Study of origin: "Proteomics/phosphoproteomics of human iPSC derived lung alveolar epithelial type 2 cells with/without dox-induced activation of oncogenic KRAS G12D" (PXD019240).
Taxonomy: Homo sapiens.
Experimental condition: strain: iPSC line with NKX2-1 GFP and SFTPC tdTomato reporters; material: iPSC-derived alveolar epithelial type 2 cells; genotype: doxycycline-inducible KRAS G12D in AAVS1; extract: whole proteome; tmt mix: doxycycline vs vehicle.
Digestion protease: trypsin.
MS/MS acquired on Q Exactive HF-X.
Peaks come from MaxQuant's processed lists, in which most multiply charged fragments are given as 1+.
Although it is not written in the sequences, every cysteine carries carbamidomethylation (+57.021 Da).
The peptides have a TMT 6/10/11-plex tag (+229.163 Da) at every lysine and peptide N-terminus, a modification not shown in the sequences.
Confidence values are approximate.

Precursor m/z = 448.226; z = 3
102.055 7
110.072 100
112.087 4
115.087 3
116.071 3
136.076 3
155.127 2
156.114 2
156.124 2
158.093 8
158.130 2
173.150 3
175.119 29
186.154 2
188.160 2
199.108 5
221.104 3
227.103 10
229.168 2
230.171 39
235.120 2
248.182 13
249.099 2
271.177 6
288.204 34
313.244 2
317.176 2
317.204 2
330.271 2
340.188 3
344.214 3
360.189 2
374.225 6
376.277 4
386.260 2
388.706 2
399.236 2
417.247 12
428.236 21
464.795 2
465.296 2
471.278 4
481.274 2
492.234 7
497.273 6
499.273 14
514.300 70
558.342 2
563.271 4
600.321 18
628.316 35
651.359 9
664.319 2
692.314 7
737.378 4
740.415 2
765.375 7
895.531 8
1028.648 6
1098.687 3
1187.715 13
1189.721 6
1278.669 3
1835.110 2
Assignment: M(+15.99)DAEHPELR (confident, 99%)
Modifications: oxidation on M1
Monoisotopic mass: 1341.6550 Da
Backbone bonds with an ion: 7 of 8
Organism: Homo sapiens
Observed mass: 1341.656 Da
Stretches of unproven order: M1-D2
Peak assignments:
102.055 7 imm. E
110.072 100 imm. H
112.087 4 imm. R-NH3
115.087 3 unassigned
116.071 3 unassigned
136.076 3 unassigned
155.127 2 unassigned
156.114 2 unassigned
156.124 2 unassigned
158.093 8 y1-NH3+
158.130 2 unassigned
173.150 3 unassigned
175.119 29 y1+
186.154 2 unassigned
188.160 2 unassigned
199.108 5 int PE-CO
221.104 3 unassigned
227.103 10 int PE
229.168 2 unassigned
230.171 39 whole tag
235.120 2 int HP
248.182 13 unassigned
249.099 2 unassigned
271.177 6 y2-NH3+
288.204 34 y2+
313.244 2 unassigned
317.176 2 y5-H2O++
317.204 2 unassigned
330.271 2 unassigned
340.188 3 int PEL
344.214 3 unassigned
360.189 2 unassigned
374.225 6 unassigned
376.277 4 unassigned
386.260 2 unassigned
388.706 2 unassigned
399.236 2 y3-H2O+
417.247 12 y3+
428.236 21 b2-CH4SO+
464.795 2 unassigned
465.296 2 unassigned
471.278 4 unassigned
481.274 2 unassigned
492.234 7 b2+
497.273 6 y4-NH3+
499.273 14 b3-CH4SO+
514.300 70 y4+
558.342 2 unassigned
563.271 4 b3+
600.321 18 unassigned
628.316 35 b4-CH4SO+
651.359 9 y5+
664.319 2 a4+
692.314 7 b4+
737.378 4 unassigned
740.415 2 unassigned
765.375 7 b5-CH4SO+
895.531 8 unassigned
1028.648 6 unassigned
1098.687 3 unassigned
1187.715 13 unassigned
1189.721 6 unassigned
1278.669 3 unassigned
1835.110 2 unassigned